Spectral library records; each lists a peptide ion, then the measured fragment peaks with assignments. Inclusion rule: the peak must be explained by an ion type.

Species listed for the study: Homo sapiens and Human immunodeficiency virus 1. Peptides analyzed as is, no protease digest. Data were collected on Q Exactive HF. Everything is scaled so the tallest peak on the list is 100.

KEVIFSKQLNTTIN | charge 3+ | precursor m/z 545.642
(116.034, 3) [y_1-NH3]
(120.081, 48) [imm F]
(133.061, 100) [y_1]
(228.134, 3) [y_2-H2O]
(229.118, 5) [y_2-NH3]
(240.134, 11) [b_2-H2O]
(246.145, 12) [y_2]
(258.145, 9) [b_2]
(339.203, 4) [b_3-H2O]
(357.214, 13) [b_3]
(442.302, 3) [a_4]
(452.287, 3) [b_4-H2O]
(470.298, 23) [b_4]
(589.372, 3) [a_5]
(617.366, 17) [b_5]
(704.397, 8) [b_6]
(832.494, 3) [b_7]
(960.552, 5) [b_8]
(1073.635, 10) [b_9]
(1187.676, 10) [b_10]
(1270.714, 14) [b_11-H2O]
(1371.759, 24) [b_12-H2O]
(1389.766, 11) [b_12]
(1484.844, 4) [b_13-H2O]
Chance of being right: 99%

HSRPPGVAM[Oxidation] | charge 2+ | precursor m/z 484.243
(70.065, 72) [imm P]
(72.081, 27) [imm V]
(110.071, 100) [imm H]
(166.053, 33) [y_1]
(173.092, 14) [y_2-CH4SO]
(225.098, 8) [b_2]
(237.090, 19) [y_2]
(366.200, 12) [b_7²⁺]
(381.199, 5) [b_3]
(392.713, 8) [b_8-H2O²⁺]
(523.287, 4) [y_6-CH4SO]
(587.285, 7) [y_6]
(632.324, 3) [b_6]
(703.399, 27) [a_7]
(731.391, 12) [b_7]
(743.384, 8) [y_7]
(766.419, 7) [y_8-CH4SO]
(802.429, 43) [b_8]
(830.415, 18) [y_8]
(967.475, 65) [p]
Chance of being right: 99%

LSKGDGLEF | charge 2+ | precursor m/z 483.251
(84.044, 7) [imm E-H2O]
(84.081, 7) [imm K-NH3]
(86.096, 59) [imm L/I]
(102.055, 14) [imm E]
(120.081, 40) [imm F]
(166.086, 100) [y_1]
(173.128, 6) [a_2]
(201.123, 4) [b_2]
(277.118, 34) [y_2-H2O]
(295.128, 2) [y_2]
(343.161, 3) [GDGL internal]
(501.265, 3) [b_5]
(530.292, 2) [a_6]
(558.286, 7) [b_6]
(643.375, 27) [a_7]
(653.362, 3) [b_7-H2O]
(671.370, 10) [b_7]
(782.401, 2) [b_8-H2O]
(800.413, 4) [b_8]
Chance of being right: 98%

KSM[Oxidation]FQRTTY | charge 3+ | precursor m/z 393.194
(84.044, 14) [imm Q-NH3]
(84.081, 76) [imm K-NH3]
(101.071, 7) [imm Q]
(101.107, 5) [a_1]
(120.081, 44) [imm F]
(136.075, 100) [imm Y]
(182.081, 63) [y_1]
(198.123, 3) [b_2-H2O]
(216.134, 6) [b_2]
(283.128, 6) [y_2]
(299.171, 5) [b_3-CH4SO]
(363.168, 11) [b_3]
(448.225, 10) [b_7²⁺]
(482.242, 5) [a_4]
(510.237, 6) [b_4]
(540.276, 30) [y_4]
(651.308, 3) [y_5-NH3]
(668.335, 6) [y_5]
(777.368, 6) [b_6-NH3]
(794.395, 12) [b_6]
(877.431, 9) [b_7-H2O]
(932.494, 11) [b_8-CH4SO]
(968.496, 23) [a_8]
(978.479, 21) [b_8-H2O]
(996.490, 19) [b_8]
Chance of being right: 99%

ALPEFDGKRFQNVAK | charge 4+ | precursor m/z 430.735
(120.081, 20) [imm F]
(129.102, 33) [y_1-H2O]
(130.086, 18) [y_1-NH3]
(147.113, 18) [y_1]
(157.134, 90) [a_2]
(185.128, 22) [b_2]
(199.108, 34) [PE-CO internal]
(218.150, 12) [y_2]
(227.103, 22) [PE internal]
(374.171, 4) [PEF internal]
(489.198, 17) [PEFD internal]
(1047.603, 65) [y_9]
(1162.632, 11) [y_10]
(1309.699, 67) [y_11]
(1420.732, 23) [y_12-H2O]
(1438.742, 62) [y_12]
(1517.778, 6) [y_13-H2O]
(1535.795, 100) [y_13]
Chance of being right: 99%

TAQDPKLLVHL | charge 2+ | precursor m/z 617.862
(86.096, 13) [imm L/I]
(101.071, 19) [imm Q]
(110.071, 57) [imm H]
(132.102, 5) [y_1]
(145.097, 13) [a_2]
(173.092, 12) [b_2]
(200.102, 2) [AQ internal]
(226.154, 4) [PK internal]
(237.134, 4) [VH internal]
(244.092, 22) [QD internal]
(251.150, 8) [y_2-H2O]
(269.160, 49) [y_2]
(301.150, 4) [b_3]
(315.129, 3) [AQD internal]
(368.228, 6) [y_3]
(398.166, 2) [b_4-H2O]
(416.177, 14) [b_4]
(452.322, 3) [PKLL internal]
(454.338, 2) [KLLV internal]
(481.312, 4) [y_4]
(551.391, 24) [PKLLV internal]
(594.396, 5) [y_5]
(688.448, 14) [PKLLVH internal]
(722.490, 2) [y_6]
(754.407, 3) [b_7]
(819.543, 56) [y_7]
(867.491, 7) [b_8]
(916.561, 1) [y_8-H2O]
(934.570, 11) [y_8]
(938.564, 2) [a_9]
(948.549, 2) [b_9-H2O]
(949.536, 4) [b_9-NH3]
(966.560, 43) [b_9]
(1044.617, 14) [y_9-H2O]
(1045.602, 8) [y_9-NH3]
(1062.628, 17) [y_9]
(1075.623, 6) [a_10]
(1103.618, 21) [b_10]
(1133.661, 9) [y_10]
(1234.712, 100) [p]
Chance of being right: 99%